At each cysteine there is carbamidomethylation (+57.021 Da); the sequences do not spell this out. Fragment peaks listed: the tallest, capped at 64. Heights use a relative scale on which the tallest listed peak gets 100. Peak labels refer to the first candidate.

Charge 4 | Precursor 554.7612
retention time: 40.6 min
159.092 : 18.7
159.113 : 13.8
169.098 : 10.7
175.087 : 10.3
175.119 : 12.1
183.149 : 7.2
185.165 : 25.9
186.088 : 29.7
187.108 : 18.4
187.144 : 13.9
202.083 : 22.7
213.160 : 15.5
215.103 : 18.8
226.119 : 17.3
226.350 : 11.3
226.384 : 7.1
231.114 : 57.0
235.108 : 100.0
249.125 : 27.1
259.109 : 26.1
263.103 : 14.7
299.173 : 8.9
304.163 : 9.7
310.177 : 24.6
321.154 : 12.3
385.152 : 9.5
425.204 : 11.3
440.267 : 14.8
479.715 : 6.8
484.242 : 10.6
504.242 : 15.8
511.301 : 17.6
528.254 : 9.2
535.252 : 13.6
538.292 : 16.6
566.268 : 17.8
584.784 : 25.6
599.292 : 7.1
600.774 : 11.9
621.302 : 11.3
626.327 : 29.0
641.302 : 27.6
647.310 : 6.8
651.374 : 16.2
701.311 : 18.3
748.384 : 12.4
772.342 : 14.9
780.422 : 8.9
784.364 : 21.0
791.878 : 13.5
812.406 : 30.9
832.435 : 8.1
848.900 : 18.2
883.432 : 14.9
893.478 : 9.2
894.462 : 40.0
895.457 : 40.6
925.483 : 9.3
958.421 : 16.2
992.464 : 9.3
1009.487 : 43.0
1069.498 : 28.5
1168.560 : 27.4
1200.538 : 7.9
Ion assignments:
  175.119 y1+
  304.163 y2+
  504.242 y4+
  641.302 y5+
  321.154 y5++
  772.342 y6+
  958.421 y7+
  479.715 y7++
  1168.560 y9+
  584.784 y9++
  791.878 y13++
  528.254 y13+++
  848.900 y14++
  566.268 y14+++
  599.292 y15+++
  647.310 y17+++
  259.109 b2-H2O+
  249.125 a2+
  159.092 imm W
Peptide: EFGSVNGDNKPIWMHAEER, probability 99%
Molecular formula: C96H142N28O31S
Theoretical neutral mass: 2215.0117 Da
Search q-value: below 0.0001
Source protein: Kinesin light chain 2 (KLC2, Q9H0B6)
Location: 400-418
Stretches of unproven order: E1-F2, G3-S4, G7-K10, P11-I12, A16-E17
Probably co-isolated: DFSNMGEVYHSSYK/3 at m/z 555.24, with b2+ 263.103, y2+ 310.177, y4+ 484.242, y5+ 621.302, y6+ 784.364, y7+ 883.432, y9+ 1069.498, y10+ 1200.538

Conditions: The sample was taken from Homo sapiens. Sample details: strain: MCF7; material: cells; extract: pan-14-3-3 immunoprecipitation. Peptides were produced with trypsin as the protease. MS/MS on Orbitrap Exploris 480, fragmentation by HCD.